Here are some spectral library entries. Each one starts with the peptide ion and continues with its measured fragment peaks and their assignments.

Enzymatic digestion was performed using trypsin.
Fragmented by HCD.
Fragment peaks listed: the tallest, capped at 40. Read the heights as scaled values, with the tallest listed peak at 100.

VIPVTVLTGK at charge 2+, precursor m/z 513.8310
110.071/47.5
120.081/69.8
129.102/38.9 y1-H2O+
130.086/18.7 y1-NH3+
136.076/100.0
143.118/16.3
147.112/27.9 y1+
169.097/16.4
169.133/70.8
171.113/18.4
172.072/33.6
173.128/17.4
175.119/26.5
183.149/29.4
185.165/89.3 a2+
186.124/42.3 y2-H2O+
187.144/16.4
197.128/49.5
201.123/49.4
213.160/21.3 b2+
228.135/27.8
243.109/28.5
249.160/18.0
397.244/17.3 int(PVTV)
407.754/63.5 y8++
418.264/19.8 y4+
428.261/19.4
472.286/16.5
489.719/18.0
545.269/17.6
571.354/33.7
598.781/18.5
618.381/75.7 y6+
662.824/20.0
685.397/55.3
686.386/63.6
717.445/18.5 y7+
785.449/20.6
814.513/51.1
856.491/40.5
Certainty: 99%

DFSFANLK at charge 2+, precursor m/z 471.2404
100.783/5.1
110.071/13.1
120.081/67.9 imm F
129.102/21.8 y1-H2O+
130.086/13.6 y1-NH3+
136.076/15.5
147.112/16.8 y1+
157.133/6.0
169.133/11.0
173.129/6.3
175.086/9.7
175.120/7.1
183.149/19.8
197.128/11.4
199.180/8.2
201.124/7.8
207.112/14.2
211.144/12.9
215.139/7.9
217.098/7.2
229.116/8.0
233.165/6.0
235.107/100.0 a2+
248.159/6.0
260.197/15.5 y2+
263.101/10.7 b2+
303.307/8.3
374.240/8.1 y3+
445.274/14.6 y4+
516.240/6.8
533.268/5.4
571.319/7.8
574.449/7.3
592.341/13.2 y5+
679.376/37.8 y6+
680.368/9.2
731.437/9.3
827.446/6.9
836.375/6.2
958.537/5.5
Certainty: 99%

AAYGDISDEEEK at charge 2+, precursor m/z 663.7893
102.055/6.7 imm E
110.071/16.2
115.087/19.3 a2+
120.081/6.8
129.102/21.3 y1-H2O+
130.086/7.0 y1-NH3+
136.076/100.0 imm Y
143.081/7.5 b2+
147.112/20.6 y1+
175.119/9.6
185.056/8.1 int(SD-H2O)
187.072/5.5
187.144/9.1
193.097/6.4
203.066/7.7 int(SD)
207.113/6.4
215.139/9.3
218.150/15.1
241.081/5.2
245.077/5.2 int(DE)
258.108/6.4
258.144/9.6 y2-H2O+
274.187/5.6
276.156/13.3 y2+
336.119/18.9 int(YGD)
371.136/6.7
387.190/6.9 y3-H2O+
389.145/6.3
407.195/12.3
485.235/5.9
645.356/10.9
646.280/25.4
649.264/10.3 y5+
719.321/6.9
736.298/41.7 y6+
832.404/8.5
849.381/20.7 y7+
964.409/20.3 y8+
1021.432/62.3 y9+
1184.484/15.7 y10+
Certainty: 99%